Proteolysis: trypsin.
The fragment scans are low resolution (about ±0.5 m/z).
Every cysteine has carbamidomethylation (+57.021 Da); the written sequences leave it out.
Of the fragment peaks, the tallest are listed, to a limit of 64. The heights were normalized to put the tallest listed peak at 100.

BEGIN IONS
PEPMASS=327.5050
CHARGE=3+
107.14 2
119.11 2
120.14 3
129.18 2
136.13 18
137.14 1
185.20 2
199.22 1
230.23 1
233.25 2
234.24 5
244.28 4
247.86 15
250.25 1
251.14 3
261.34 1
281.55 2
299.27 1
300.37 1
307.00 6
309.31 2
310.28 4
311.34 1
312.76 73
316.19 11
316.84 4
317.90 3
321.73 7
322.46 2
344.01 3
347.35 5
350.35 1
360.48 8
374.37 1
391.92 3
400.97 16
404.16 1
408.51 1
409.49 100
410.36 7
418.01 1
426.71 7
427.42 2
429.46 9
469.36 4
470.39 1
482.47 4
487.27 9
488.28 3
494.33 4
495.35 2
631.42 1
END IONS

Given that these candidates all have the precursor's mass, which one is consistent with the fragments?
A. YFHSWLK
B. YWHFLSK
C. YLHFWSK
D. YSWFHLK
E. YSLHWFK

B; YWHFLSK. Number of matched b and y ions: 3 for A, 13 for B, 5 for C, 4 for D and 5 for E.

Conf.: high, 99%
Peak identities: 234.24 (y(2)) | 347.35 (y(3)) | 494.33 (y(4)) | 247.86 (y(4)²⁺) | 316.19 (y(5)²⁺) | 409.49 (y(6)²⁺) | 487.27 (b(3)) | 244.28 (b(3)²⁺) | 469.36 (b(3)-H2O) | 120.14 (imm F) | 136.13 (imm Y) | 470.39 (b(3)-H2O M+1) | 488.28 (b(3) M+1) | 495.35 (y(4) M+1)